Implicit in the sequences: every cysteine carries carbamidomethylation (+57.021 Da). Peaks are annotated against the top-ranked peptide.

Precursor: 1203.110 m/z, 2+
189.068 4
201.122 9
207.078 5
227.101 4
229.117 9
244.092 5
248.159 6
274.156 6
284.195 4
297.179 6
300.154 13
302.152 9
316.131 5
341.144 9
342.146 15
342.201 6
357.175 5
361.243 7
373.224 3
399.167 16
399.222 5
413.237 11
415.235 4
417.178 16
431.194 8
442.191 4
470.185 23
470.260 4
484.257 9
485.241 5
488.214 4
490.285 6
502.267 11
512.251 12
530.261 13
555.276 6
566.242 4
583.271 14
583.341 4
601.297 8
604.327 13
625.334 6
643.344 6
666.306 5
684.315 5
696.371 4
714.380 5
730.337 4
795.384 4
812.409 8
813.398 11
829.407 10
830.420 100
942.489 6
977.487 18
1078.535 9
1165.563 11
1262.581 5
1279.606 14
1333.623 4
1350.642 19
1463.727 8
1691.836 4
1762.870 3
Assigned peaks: {"248.159": "y2 +TK", "361.243": "y3 +L", "490.285": "y4 +E", "604.327": "y5 +N", "830.420": "y7 +PE", "977.487": "y8 +F", "1078.535": "y9 +T", "1165.563": "y10 +S", "1279.606": "y11 +N", "1350.642": "y12 +A", "1463.727": "y13 +L", "1691.836": "y15 +DL", "1762.870": "y16 +A", "229.117": "b2 +EV", "417.178": "b4 +MG", "530.261": "b5 +I", "643.344": "b6 +L", "714.380": "b7 +A", "829.407": "b8 +D", "942.489": "b9 +L", "812.409": "y7-H2O", "813.398": "y7-NH3", "1262.581": "y11-NH3", "1333.623": "y12-NH3", "342.146": "b3-H2O", "399.167": "b4-H2O", "512.251": "b5-H2O", "625.334": "b6-H2O", "696.371": "b7-H2O", "201.122": "a2", "502.267": "a5", "189.068": "int. MG", "227.101": "int. PE", "244.092": "int. EN", "284.195": "int. GIL", "300.154": "int. LAD", "302.152": "int. MGI", "341.144": "int. PEN", "342.201": "int. DLL", "357.175": "int. NEL", "413.237": "int. ILAD", "415.235": "int. MGIL", "470.185": "int. PENE", "488.214": "int. FPEN", "583.271": "int. PENEL", "684.315": "int. PENELT"}
Possible peptides:
1. EVMGILADLLANSTFPENELTK [0.99]
Modifications: none; Elemental formula: C106H173N25O36S; Monoisotopic mass: 2404.2196 Da; Intensity explained: 84%; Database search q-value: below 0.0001; Residues whose order the peaks leave open: E1-V2, M3-G4, P16-E17, T21-K22

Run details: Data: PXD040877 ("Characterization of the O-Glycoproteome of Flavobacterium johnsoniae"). Species: Flavobacterium johnsoniae UW101. The sample: strain: UW101; material: soluble fraction; extract: SDS-PAGE gel bands, trypsin digest. The proteins underwent trypsin digestion. MS/MS acquired on Orbitrap Fusion Lumos.